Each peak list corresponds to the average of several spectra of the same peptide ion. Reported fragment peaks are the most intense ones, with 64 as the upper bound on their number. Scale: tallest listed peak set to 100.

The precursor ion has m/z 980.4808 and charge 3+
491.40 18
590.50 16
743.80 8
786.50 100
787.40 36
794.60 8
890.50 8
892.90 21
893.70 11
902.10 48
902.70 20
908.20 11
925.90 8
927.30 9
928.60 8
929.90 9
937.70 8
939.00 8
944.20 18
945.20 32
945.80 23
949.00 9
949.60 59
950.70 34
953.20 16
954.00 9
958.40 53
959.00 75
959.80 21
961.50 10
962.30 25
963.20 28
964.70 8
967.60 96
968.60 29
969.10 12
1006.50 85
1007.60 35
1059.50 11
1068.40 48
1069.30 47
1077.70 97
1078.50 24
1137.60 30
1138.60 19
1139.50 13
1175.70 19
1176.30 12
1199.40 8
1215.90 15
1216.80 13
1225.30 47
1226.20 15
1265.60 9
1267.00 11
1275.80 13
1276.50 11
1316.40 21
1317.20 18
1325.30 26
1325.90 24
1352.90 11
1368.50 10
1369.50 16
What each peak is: y5 (491.40), y6 (590.50), b13^2 (743.80), y8 (786.50), y8 isotope (787.40), b14^2 (794.60), b16^2 (902.10), y17^2 (928.60), y9 (949.60), y9 isotope (950.70), b17-H2O^2 (958.40), b17^2 (967.60), y10 (1006.50), y10 isotope (1007.60), b19^2 (1077.70), y11 (1137.60), y11 isotope (1138.60), b21^2 (1175.70), b11 (1199.40), b22^2 (1225.30), y12 (1265.60), b23^2 (1275.80), b24^2 or y24-H2O^2 (1325.30), y13 (1352.90)
Possible identities:
  ASNQPVKEVMDTWTSQMGYPVVTVSGK	99%
Calculated mass: 2938.4205 Da | Matched intensity: 54% | Source protein: Glutamyl aminopeptidase (Enpep, P50123) | Protein positions: 518-544 | Organism: Rattus norvegicus | Order not shown by the fragments: A1-M10, T12-W13, P20-V21, V24-K27

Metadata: Species sampled: Rattus norvegicus. Peptide fragmentation: CID. Expect fragment mass errors of up to 0.5 m/z.